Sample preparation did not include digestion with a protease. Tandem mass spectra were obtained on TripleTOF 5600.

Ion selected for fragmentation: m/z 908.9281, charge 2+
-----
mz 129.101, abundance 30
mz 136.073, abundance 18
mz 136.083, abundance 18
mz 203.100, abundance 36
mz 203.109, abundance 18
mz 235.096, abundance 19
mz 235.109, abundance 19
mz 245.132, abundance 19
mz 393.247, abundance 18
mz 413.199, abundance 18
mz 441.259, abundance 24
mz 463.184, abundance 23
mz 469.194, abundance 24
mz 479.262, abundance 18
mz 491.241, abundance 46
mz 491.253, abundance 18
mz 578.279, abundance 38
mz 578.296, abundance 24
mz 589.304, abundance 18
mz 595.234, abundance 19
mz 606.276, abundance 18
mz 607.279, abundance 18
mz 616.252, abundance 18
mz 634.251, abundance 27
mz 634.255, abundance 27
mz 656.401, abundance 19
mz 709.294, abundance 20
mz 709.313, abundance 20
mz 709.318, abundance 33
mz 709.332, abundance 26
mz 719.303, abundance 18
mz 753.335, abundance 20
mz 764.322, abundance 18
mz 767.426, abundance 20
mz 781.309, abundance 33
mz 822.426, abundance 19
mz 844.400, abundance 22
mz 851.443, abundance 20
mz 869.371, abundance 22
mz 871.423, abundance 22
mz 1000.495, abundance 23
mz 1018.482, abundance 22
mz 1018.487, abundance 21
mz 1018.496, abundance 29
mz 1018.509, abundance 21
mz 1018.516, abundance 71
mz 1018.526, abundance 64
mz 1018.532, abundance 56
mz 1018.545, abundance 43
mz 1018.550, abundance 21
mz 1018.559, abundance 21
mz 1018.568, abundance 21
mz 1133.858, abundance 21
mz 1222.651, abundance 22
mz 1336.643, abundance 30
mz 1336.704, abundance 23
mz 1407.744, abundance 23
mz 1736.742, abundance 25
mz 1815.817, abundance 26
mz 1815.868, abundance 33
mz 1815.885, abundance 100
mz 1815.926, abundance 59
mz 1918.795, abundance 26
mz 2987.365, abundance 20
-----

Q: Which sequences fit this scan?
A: ETSYNGFPVIMSKESQ, 0.99

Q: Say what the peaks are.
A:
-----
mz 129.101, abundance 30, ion unassigned
mz 136.073, abundance 18, ion imm. Y
mz 136.083, abundance 18, ion unassigned
mz 203.100, abundance 36, ion a2
mz 203.109, abundance 18, ion unassigned
mz 235.096, abundance 19, ion unassigned
mz 235.109, abundance 19, ion unassigned
mz 245.132, abundance 19, ion unassigned
mz 393.247, abundance 18, ion unassigned
mz 413.199, abundance 18, ion unassigned
mz 441.259, abundance 24, ion PVIM internal
mz 463.184, abundance 23, ion b4-H2O
mz 469.194, abundance 24, ion unassigned
mz 479.262, abundance 18, ion unassigned
mz 491.241, abundance 46, ion y4
mz 491.253, abundance 18, ion unassigned
mz 578.279, abundance 38, ion y5
mz 578.296, abundance 24, ion unassigned
mz 589.304, abundance 18, ion unassigned
mz 595.234, abundance 19, ion b5
mz 606.276, abundance 18, ion unassigned
mz 607.279, abundance 18, ion unassigned
mz 616.252, abundance 18, ion unassigned
mz 634.251, abundance 27, ion b6-H2O
mz 634.255, abundance 27, ion unassigned
mz 656.401, abundance 19, ion unassigned
mz 709.294, abundance 20, ion unassigned
mz 709.313, abundance 20, ion unassigned
mz 709.318, abundance 33, ion y6
mz 709.332, abundance 26, ion unassigned
mz 719.303, abundance 18, ion unassigned
mz 753.335, abundance 20, ion unassigned
mz 764.322, abundance 18, ion unassigned
mz 767.426, abundance 20, ion unassigned
mz 781.309, abundance 33, ion b7-H2O
mz 822.426, abundance 19, ion unassigned
mz 844.400, abundance 22, ion y15^2
mz 851.443, abundance 20, ion unassigned
mz 869.371, abundance 22, ion unassigned
mz 871.423, abundance 22, ion unassigned
mz 1000.495, abundance 23, ion y9-H2O
mz 1018.482, abundance 22, ion unassigned
mz 1018.487, abundance 21, ion unassigned
mz 1018.496, abundance 29, ion unassigned
mz 1018.509, abundance 21, ion unassigned
mz 1018.516, abundance 71, ion unassigned
mz 1018.526, abundance 64, ion y9
mz 1018.532, abundance 56, ion unassigned
mz 1018.545, abundance 43, ion unassigned
mz 1018.550, abundance 21, ion unassigned
mz 1018.559, abundance 21, ion unassigned
mz 1018.568, abundance 21, ion unassigned
mz 1133.858, abundance 21, ion unassigned
mz 1222.651, abundance 22, ion unassigned
mz 1336.643, abundance 30, ion y12
mz 1336.704, abundance 23, ion unassigned
mz 1407.744, abundance 23, ion unassigned
mz 1736.742, abundance 25, ion unassigned
mz 1815.817, abundance 26, ion unassigned
mz 1815.868, abundance 33, ion unassigned
mz 1815.885, abundance 100, ion unassigned
mz 1815.926, abundance 59, ion unassigned
mz 1918.795, abundance 26, ion unassigned
mz 2987.365, abundance 20, ion unassigned
-----

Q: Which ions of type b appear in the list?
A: b5.